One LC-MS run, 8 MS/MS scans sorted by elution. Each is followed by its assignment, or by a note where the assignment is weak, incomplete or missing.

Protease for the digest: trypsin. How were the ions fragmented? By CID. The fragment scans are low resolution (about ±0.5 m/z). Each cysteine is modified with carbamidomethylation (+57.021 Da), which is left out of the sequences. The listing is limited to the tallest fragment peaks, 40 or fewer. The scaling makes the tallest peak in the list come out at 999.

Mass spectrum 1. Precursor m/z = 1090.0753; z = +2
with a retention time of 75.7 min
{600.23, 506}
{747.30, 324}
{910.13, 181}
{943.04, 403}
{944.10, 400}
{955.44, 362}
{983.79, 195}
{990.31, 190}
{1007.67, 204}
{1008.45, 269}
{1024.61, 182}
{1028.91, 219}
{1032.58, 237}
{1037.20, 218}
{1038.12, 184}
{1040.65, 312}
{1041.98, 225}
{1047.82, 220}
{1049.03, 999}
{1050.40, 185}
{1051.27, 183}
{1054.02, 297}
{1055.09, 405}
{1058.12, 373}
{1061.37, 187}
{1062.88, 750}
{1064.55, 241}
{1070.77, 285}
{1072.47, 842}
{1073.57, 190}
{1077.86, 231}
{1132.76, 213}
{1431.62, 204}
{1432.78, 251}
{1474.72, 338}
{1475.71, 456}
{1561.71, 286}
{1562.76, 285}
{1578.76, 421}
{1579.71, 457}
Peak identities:
| m/z | ion |
|---|---|
| 600.23 | y5 |
| 747.30 | y6 |
| 955.44 | y16++ |
| 1054.02 | y18++ |
| 1431.62 | b13 |
| 1474.72 | y12 |
| 1561.71 | y13 |
| 1562.76 | y13 13C |
| 1578.76 | b14 |
| 1579.71 | b14 13C |
Peptide matches:
1. AVVYALSPFQQQVM[Oxidation]PGLWK as its M+1 isotope [about even]

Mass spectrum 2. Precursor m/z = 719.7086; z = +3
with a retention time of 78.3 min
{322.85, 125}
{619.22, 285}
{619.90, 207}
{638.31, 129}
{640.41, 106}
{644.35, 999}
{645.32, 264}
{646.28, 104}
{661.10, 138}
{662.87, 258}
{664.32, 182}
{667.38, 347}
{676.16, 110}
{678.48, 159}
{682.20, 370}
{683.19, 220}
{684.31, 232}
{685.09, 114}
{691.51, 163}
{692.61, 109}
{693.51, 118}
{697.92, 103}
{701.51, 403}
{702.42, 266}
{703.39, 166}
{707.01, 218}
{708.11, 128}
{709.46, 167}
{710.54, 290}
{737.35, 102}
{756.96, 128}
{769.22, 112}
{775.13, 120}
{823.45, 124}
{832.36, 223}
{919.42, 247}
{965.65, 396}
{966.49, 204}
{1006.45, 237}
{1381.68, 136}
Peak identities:
| m/z | ion |
|---|---|
| 322.85 | y5++ |
| 619.22 | b12++ |
| 644.35 | y5 |
| 645.32 | y5 13C |
| 662.87 | b13++ |
| 667.38 | y12++ |
| 682.20 | b14-H2O++ |
| 691.51 | b14++ |
| 756.96 | b15++ |
| 775.13 | y6 |
| 823.45 | b8 |
| 832.36 | y7 |
| 919.42 | y8 |
| 965.65 | y18++ |
| 1381.68 | b14 |
Peptide matches:
1. LLPEATVVAEDVSGMPVLCR as its M+1 isotope [about even]
2. ILPEATVVAEDVSGMPVLCR as its M+1 isotope [about even]

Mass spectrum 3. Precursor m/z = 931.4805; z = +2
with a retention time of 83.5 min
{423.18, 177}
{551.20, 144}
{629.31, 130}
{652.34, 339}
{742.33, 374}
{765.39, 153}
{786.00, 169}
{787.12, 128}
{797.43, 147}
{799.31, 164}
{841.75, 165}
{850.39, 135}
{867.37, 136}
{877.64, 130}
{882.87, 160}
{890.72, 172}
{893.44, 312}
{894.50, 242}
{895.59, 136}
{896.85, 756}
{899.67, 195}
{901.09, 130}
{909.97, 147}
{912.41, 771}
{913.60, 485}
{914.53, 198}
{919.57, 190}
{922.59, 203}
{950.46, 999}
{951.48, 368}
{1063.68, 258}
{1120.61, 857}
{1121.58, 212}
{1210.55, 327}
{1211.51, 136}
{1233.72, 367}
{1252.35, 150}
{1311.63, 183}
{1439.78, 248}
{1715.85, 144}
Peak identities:
| m/z | ion |
|---|---|
| 423.18 | y3 |
| 551.20 | y4 |
| 629.31 | b6 |
| 652.34 | y5 |
| 742.33 | b7 |
| 765.39 | y6 |
| 799.31 | b8 |
| 893.44 | y7 |
| 912.41 | b9 |
| 913.60 | b9 13C |
| 922.59 | prec-H2O++ |
| 950.46 | y8 |
| 951.48 | y8 13C |
| 1063.68 | y9 |
| 1120.61 | y10 |
| 1121.58 | y10 13C |
| 1210.55 | b12 |
| 1211.51 | b12 13C |
| 1233.72 | y11 |
| 1311.63 | b13 |
| 1439.78 | b14 |
| 1715.85 | b16 |
Peptide matches:
1. N[Deamidated]GVEEVLGLGQLTQFEK [highly likely]
Elemental formula: C82H132N20O29
Calculated monoisotopic mass: 1860.9469 Da
Precursor mass error: -0.2 ppm
Intensity explained: 68%

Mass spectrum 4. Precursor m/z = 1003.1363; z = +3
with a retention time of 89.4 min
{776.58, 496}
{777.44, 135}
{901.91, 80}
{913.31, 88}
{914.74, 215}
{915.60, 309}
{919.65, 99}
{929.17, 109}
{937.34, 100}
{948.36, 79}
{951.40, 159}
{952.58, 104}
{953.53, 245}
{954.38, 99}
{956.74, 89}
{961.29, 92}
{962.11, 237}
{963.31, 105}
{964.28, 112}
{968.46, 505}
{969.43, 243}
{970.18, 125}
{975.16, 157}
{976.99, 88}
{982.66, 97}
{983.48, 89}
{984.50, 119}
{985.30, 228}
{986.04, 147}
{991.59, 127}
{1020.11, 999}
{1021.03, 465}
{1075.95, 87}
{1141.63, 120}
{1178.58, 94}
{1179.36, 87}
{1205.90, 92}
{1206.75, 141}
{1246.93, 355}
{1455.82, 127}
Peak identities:
| m/z | ion |
|---|---|
| 776.58 | y15++ |
| 951.40 | b8-NH3 |
| 952.58 | b8-NH3 13C |
| 968.46 | b8 |
| 969.43 | b8 13C |
| 986.04 | b19-H2O++ |
| 1020.11 | y20++ |
| 1141.63 | y22++ |
| 1178.58 | b10 |
| 1246.93 | y24++ |
| 1455.82 | b13 |
Peptide matches:
1. DVNWPLGWPIGGYPGPQGPYYCAAGADK as its M+1 isotope [about even]

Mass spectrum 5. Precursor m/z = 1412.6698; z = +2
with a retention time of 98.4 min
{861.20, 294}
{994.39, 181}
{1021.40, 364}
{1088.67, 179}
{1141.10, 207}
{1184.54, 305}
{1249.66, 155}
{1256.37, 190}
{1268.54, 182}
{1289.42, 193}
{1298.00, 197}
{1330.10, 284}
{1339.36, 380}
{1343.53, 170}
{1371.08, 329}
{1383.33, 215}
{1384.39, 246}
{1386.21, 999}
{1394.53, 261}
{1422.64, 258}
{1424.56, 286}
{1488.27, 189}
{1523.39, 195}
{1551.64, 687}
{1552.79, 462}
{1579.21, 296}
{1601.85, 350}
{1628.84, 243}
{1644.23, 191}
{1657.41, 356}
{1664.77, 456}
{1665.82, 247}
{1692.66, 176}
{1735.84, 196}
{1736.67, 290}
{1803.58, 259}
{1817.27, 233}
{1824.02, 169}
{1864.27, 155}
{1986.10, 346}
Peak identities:
| m/z | ion |
|---|---|
| 1021.40 | y9 |
| 1422.64 | y13 |
| 1551.64 | y14 |
| 1552.79 | y14 13C |
| 1664.77 | y15 |
| 1665.82 | y15 13C |
| 1735.84 | y16 |
Peptide matches:
1. ESLYFMETSALESTNVEDAFAEVLK as its M+1 isotope [highly likely]
Elemental formula: C125H191N27O45S
Calculated monoisotopic mass: 2822.3208 Da
Intensity explained: 23%

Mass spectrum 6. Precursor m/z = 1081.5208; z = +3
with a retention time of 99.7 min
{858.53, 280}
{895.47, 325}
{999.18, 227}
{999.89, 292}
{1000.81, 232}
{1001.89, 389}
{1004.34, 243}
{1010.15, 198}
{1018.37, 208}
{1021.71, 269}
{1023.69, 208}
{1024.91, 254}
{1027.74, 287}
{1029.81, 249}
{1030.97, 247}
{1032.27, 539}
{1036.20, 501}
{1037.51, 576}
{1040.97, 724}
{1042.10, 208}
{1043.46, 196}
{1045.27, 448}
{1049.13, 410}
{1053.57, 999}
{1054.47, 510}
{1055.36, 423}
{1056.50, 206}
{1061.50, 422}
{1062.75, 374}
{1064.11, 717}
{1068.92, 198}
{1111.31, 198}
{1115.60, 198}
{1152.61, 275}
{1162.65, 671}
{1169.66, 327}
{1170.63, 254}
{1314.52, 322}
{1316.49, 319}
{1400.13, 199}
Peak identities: none
Peptide matches: unidentified

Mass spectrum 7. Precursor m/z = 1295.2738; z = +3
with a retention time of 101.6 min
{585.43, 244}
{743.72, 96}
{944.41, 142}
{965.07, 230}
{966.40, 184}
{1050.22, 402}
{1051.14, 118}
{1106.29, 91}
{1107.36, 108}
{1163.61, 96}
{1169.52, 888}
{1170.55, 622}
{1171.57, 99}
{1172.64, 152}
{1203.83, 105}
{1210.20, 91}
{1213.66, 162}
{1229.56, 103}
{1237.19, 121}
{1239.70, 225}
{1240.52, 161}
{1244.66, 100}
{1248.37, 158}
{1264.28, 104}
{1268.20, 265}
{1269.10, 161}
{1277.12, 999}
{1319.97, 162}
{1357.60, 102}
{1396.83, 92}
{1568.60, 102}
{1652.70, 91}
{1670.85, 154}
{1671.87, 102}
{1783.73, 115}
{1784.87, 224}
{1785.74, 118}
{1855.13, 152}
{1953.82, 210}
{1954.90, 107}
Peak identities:
| m/z | ion |
|---|---|
| 944.41 | y12 |
| 965.07 | y22++ |
| 1050.22 | y24++ |
| 1106.29 | y25++ |
| 1169.52 | y15 |
| 1170.55 | y15 13C |
| 1244.66 | b11 |
| 1277.12 | b23-H2O++ |
| 1319.97 | y29++ |
| 1357.60 | b12 |
| 1396.83 | b26-H2O++ |
| 1652.70 | b15-H2O |
| 1670.85 | b15 |
| 1671.87 | b15 13C |
| 1783.73 | b16 |
| 1953.82 | b18 |
| 1954.90 | b18 13C |
Peptide matches:
1. LDLDELDDSEVLEALLAVDDEEEAAPGAGGGGGGGAEAVR as its M+2 isotope [about even]

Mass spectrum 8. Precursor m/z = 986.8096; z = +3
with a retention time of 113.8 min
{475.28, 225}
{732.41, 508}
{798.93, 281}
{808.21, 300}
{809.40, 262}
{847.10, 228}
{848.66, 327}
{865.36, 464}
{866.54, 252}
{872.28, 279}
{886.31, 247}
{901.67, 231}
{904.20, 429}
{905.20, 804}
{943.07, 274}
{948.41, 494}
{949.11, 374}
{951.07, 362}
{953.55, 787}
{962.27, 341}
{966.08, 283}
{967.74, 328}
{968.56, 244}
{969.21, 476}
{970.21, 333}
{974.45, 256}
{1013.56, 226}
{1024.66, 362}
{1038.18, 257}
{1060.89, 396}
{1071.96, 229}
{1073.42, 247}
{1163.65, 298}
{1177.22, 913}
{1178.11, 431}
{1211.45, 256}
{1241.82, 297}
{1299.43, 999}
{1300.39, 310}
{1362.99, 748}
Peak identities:
| m/z | ion |
|---|---|
| 475.28 | y5 |
| 732.41 | b14++ |
| 808.21 | y8 |
| 865.36 | y9 |
| 866.54 | y9 13C |
| 905.20 | b9 |
| 966.08 | y10 |
| 1362.99 | b27++ |
Peptide matches:
1. N[Deamidated]MITGTSQADCAVLIIDSTTGGFEAGISK [about even]
2. NMITGTSQADCAVLIIDSTTGGFEAGISK as its M+1 isotope [less likely]
3. NMITGTSQ[Deamidated]ADCAVLIIDSTTGGFEAGISK [less likely]